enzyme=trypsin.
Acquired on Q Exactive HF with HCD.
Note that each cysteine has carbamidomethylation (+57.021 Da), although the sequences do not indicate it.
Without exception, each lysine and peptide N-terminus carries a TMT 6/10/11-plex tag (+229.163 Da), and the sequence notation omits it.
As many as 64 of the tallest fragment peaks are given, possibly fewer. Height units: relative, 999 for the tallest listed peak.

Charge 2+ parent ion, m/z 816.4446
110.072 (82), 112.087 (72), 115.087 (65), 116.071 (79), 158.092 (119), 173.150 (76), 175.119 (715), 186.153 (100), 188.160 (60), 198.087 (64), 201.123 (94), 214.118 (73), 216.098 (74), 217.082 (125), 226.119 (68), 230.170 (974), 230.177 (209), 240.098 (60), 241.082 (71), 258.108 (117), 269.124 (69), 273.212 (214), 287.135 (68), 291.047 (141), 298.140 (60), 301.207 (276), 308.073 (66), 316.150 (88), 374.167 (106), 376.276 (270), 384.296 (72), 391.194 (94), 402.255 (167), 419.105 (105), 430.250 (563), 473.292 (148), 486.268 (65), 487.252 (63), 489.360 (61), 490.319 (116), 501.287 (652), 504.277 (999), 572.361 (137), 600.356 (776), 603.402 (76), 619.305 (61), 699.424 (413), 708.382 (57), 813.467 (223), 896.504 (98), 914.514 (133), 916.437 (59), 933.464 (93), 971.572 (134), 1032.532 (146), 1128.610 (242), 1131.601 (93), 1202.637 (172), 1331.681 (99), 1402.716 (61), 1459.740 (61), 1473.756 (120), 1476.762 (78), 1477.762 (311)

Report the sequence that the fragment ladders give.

Neutral precursor mass: 1630.875 Da, from m/z 816.4446 at charge 2+.

Here is the y series, read from the C-terminus and starting from water plus a proton (19.018):
y1 175.119: +156.101 = R
y3 391.194: +216.075 = tentatively D + T, or E + S, order unknown
y4 504.277: +113.083 = L/I
y5 619.305: +115.028 = D
y? 933.464: +314.159 = an unresolved gap
y? 1032.532: +99.068 = V
y? 1131.601: +99.069 = V
y? 1202.637: +71.036 = A
y? 1331.681: +129.044 = E
From the final y ion to the full peptide (MH+): 300.20 = A with the terminal +229.16

b ladder as read from the N-terminus, with a proton (1.007) as the base:
b1 301.207: +300.200 = A with the terminal +229.16
b2 430.250: +129.043 = E
b3 501.287: +71.037 = A
b4 600.356: +99.069 = V
b5 699.424: +99.068 = V
b6 813.467: +114.043 = N
b7 914.514: +101.047 = T
b9 1128.610: +214.096 = tentatively D + V, order unknown

The complement of y 619.305 lies 99.07 from b 914.514: V

Reading, N- to C-terminus: AEAVVNTVDL[216.075 Da]R (unresolved stretches are given as masses). L stands for leucine or isoleucine, which have the same mass.

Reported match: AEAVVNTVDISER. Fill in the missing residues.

216.075 Da is SE, whose residues add up to 216.075.
Total: 1630.873 Da calculated, 1630.875 Da from the precursor.

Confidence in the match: 99%
Fragment annotation:
m/z 112.087: immonium R-NH3
m/z 158.092: y1-NH3+
m/z 175.119: y1+
m/z 198.087: NT-H2O internal
m/z 201.123: TV internal
m/z 214.118: VN internal
m/z 216.098: NT internal
m/z 217.082: SE internal
m/z 230.170: cleaved tag
m/z 273.212: a1+
m/z 287.135: y2-NH3+
m/z 298.140: TVD-H2O internal
m/z 301.207: b1+
m/z 316.150: TVD internal
m/z 374.167: y3-NH3+
m/z 391.194: y3+
m/z 402.255: a2+
m/z 430.250: b2+
m/z 473.292: a3+
m/z 486.268: y4-H2O+
m/z 487.252: y4-NH3+
m/z 501.287: b3+
m/z 504.277: y4+
m/z 572.361: a4+
m/z 600.356: b4+
m/z 619.305: y5+
m/z 699.424: b5+
m/z 813.467: b6+
m/z 896.504: b7-H2O+
m/z 914.514: b7+
m/z 916.437: y8-NH3+
m/z 933.464: y8+
m/z 1032.532: y9+
m/z 1128.610: b9+
m/z 1131.601: y10+
m/z 1202.637: y11+
m/z 1331.681: y12+